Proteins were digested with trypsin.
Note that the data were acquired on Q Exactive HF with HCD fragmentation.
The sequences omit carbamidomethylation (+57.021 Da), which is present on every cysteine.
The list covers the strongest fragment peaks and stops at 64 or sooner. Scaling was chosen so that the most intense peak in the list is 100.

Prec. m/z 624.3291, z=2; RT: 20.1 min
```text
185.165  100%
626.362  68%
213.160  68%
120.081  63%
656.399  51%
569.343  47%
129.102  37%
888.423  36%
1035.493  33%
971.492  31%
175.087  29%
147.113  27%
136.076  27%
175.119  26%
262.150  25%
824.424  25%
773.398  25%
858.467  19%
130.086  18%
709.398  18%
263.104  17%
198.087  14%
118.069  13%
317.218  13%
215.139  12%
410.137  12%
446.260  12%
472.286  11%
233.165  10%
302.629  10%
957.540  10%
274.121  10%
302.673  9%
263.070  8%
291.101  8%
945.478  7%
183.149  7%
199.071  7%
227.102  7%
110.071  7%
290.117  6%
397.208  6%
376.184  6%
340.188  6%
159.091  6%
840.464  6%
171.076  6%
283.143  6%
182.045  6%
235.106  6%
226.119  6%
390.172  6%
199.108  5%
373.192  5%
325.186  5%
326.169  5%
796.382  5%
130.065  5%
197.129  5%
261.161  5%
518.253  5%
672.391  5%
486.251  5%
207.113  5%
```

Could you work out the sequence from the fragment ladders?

Neutral mass 1246.644 Da (precursor m/z 624.3291, 2+).

Reading the y ions from the C-terminus, with water plus a proton (19.018) as the start:
y1 175.119: +156.101 = R
y2 262.150: +87.031 = S
y4 472.286: +210.136 = perhaps L/I + P (order unknown)
y5 569.343: +97.057 = P
y6 626.362: +57.019 = G
y7 773.398: +147.036 = M(+15.99)
y8 888.423: +115.025 = D
y9 1035.493: +147.070 = F
What is left from the last y ion to MH+: 212.16 = perhaps L/I + V (order unknown)

What the steps support is [212.16 Da]FDM[+15.9949]GP[210.136 Da]SR; they leave the rest open.

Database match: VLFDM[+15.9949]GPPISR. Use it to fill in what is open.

212.16 = VL (calculated 212.152)
210.136 = PI (calculated 210.137)
Its calculated mass is 1246.638 Da, and the precursor gives 1246.644.

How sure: firm
Labelled peaks: 185.17 a2; 626.36 y6; 213.16 b2; 120.08 imm(F); 569.34 y5; 888.42 y8; 1035.49 y9; 971.49 y9-64; 175.12 y1; 262.15 y2; 824.42 y8-64; 773.40 y7; 709.40 y7-64; 263.10 int FD; 410.14 int FDM[+15.9949]; 472.29 y4; 233.17 int LF-28; 263.07 int DM[+15.9949]; 376.18 int LFD; 235.11 int FD-28; 261.16 int LF; 518.25 y9^2; 486.25 y9-64^2